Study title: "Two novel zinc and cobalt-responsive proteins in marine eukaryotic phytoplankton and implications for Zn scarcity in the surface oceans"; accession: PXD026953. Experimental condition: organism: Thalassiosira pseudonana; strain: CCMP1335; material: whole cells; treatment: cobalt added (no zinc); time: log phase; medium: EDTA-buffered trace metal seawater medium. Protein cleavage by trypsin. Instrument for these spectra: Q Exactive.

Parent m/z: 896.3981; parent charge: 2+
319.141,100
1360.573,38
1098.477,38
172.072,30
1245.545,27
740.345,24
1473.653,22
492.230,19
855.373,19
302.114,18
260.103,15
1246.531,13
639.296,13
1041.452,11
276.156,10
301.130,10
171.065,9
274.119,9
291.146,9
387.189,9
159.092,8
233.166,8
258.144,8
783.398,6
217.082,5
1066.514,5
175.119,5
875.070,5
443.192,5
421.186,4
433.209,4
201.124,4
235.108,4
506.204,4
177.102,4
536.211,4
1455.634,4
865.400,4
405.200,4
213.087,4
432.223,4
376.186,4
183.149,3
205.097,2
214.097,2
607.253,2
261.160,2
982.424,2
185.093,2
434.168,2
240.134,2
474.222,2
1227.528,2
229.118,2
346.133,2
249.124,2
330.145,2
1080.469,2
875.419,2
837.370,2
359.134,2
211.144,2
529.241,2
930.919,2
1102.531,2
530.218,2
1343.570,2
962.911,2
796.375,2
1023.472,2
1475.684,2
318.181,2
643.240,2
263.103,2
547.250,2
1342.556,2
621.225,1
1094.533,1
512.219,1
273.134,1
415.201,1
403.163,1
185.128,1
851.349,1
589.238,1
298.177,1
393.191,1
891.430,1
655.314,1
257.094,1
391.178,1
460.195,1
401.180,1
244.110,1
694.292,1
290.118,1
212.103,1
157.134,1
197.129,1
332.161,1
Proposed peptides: {"NGFIDFGWDTFSEEK": 0.99}
Mods: none | Formula: C83H110N18O27 | Share of listed intensity explained: 77% | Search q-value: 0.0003 | Observed mass: 1790.782 Da | Residues the ladder does not order: N1-G2, E14-K15
Fragment annotation: {"imm(W)": 159.092, "b2": 172.072, "internal GF-28": 177.102, "internal ID-28": 201.124, "internal GF": 205.097, "internal DT": 217.082, "internal ID": 229.118, "internal FI-28": 233.166, "internal FS": 235.108, "internal GW": 244.110, "internal TF": 249.124, "y2-18": 258.144, "internal FI": 261.160, "internal DF": 263.103, "y2": 276.156, "a3": 291.146, "b3-18": 301.130, "b3-17": 302.114, "internal GFI": 318.181, "b3": 319.141, "internal GWD": 359.134, "internal FID": 376.186, "y3-18": 387.189, "internal FGW": 391.178, "internal WDT": 403.163, "y3": 405.200, "b4-17": 415.201, "b4": 432.223, "internal GFID": 433.209, "y4-18": 474.222, "y4": 492.230, "internal DFGW": 506.204, "y8-18^2": 512.219, "b5-18": 529.241, "b5": 547.250, "y5": 639.296, "y6": 740.345, "y7-18": 837.370, "y7": 855.373, "y8": 1041.452, "y9-18": 1080.469, "y9": 1098.477, "y10-18": 1227.528, "y10": 1245.545, "y11-18": 1342.556, "y11-18 iso1": 1343.570, "y11": 1360.573, "y12-18": 1455.634, "y12": 1473.653}